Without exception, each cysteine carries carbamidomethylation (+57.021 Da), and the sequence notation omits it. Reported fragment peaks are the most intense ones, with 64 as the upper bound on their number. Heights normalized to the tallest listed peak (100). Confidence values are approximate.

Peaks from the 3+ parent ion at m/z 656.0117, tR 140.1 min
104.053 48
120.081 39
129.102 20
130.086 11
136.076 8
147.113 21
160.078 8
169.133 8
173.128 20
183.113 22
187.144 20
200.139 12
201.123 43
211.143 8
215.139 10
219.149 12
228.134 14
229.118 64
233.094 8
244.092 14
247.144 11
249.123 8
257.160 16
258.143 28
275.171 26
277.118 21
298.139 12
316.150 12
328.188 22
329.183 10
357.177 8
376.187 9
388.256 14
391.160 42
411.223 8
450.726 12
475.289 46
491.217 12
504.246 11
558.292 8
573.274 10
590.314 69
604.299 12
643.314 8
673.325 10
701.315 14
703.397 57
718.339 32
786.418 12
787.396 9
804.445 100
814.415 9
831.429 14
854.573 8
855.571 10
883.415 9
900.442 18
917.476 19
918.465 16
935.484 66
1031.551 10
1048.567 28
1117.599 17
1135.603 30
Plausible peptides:
1. LDVFENISLMTLDSLQK (confident)
Chemical formula: C87H144N20O29S | Theoretical neutral mass: 1965.0129 Da | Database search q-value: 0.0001 | Species: Mus musculus | Measured neutral mass: 1965.013 Da
Marked peaks: y1 (147.11) | y2 (275.17) | y3 (388.26) | y4 (475.29) | y5 (590.31) | y6 (703.40) | y7 (804.45) | y8 (935.48) | y9 (1048.57) | y10 (1135.60) | b2 (229.12) | b3 (328.19) | b5 (604.30) | b6 (718.34) | b7 (831.43) | b8 (918.47) | b9 (1031.55) | y1-H2O (129.10) | y1-NH3 (130.09) | y2-H2O (257.16) | y2-NH3 (258.14) | y8-H2O (917.48) | y10-H2O (1117.60) | b6-NH3 (701.32) | b8-H2O (900.44) | a2 (201.12) | internal TL-CO (187.14) | internal NI-CO (200.14) | internal TL (215.14) | internal VF-CO (219.15) | internal NI (228.13) | internal MT (233.09) | internal EN (244.09) | internal VF (247.14) | internal FE-CO (249.12) | internal FE (277.12) | internal LDS-H2O (298.14) | internal LDS (316.15) | internal SLQ (329.18) | internal ENI (357.18) | internal VFE (376.19) | internal FEN (391.16) | internal DVFE (491.22) | internal FENI (504.25) | immonium M (104.05) | immonium F (120.08)

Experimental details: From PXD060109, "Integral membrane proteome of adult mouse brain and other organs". Source organism: Mus musculus. Digested with trypsin.